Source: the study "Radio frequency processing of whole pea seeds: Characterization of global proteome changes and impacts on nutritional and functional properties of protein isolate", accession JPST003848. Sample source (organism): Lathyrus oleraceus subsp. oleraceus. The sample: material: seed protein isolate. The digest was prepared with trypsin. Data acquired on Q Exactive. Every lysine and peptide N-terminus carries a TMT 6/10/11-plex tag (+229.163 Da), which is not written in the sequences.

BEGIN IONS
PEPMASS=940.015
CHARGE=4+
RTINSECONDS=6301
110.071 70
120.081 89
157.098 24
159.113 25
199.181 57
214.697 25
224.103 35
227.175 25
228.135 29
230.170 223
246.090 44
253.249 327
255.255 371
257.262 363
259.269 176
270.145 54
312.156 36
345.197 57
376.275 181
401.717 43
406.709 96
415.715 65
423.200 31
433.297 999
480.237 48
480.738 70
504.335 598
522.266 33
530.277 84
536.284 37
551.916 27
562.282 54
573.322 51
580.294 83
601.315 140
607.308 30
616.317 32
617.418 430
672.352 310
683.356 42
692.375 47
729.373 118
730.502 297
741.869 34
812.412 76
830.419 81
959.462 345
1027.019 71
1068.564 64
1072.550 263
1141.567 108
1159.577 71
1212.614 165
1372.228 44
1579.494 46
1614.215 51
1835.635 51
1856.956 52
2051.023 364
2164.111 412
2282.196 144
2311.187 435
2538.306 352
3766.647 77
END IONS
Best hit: DANAAGTEISALEGVVEHGLFLNMATSVIIAGK 99%
Intensity explained: 69%
Cleavages seen: 19 of 32
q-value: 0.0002
Measured neutral mass: 3756.031 Da
Stretches of unproven order: A2-N3, A11-E17, H18-G19, L22-N23, M24-V28
Assignments:
376.275,y1 +K
433.297,y2 +G
504.335,y3 +A
617.418,y4 +I
730.502,y5 +I
345.197,b1 +D
530.277,b3 +AN
601.315,b4 +A
672.352,b5 +A
729.373,b6 +G
830.419,b7 +T
959.462,b8 +E
1072.550,b9 +I
1159.577,b10 +S
1856.956,b17
2051.023,b19 +HG
2164.111,b20 +L
2311.187,b21 +F
2538.306,b23 +LN
812.412,b7-18
1141.567,b10-18
573.322,a4
157.098,internal GV
199.181,internal II-28
227.175,internal II
228.135,internal LN
246.090,internal NM
423.200,internal VEHG
110.071,imm H
120.081,imm F
230.170,cleaved tag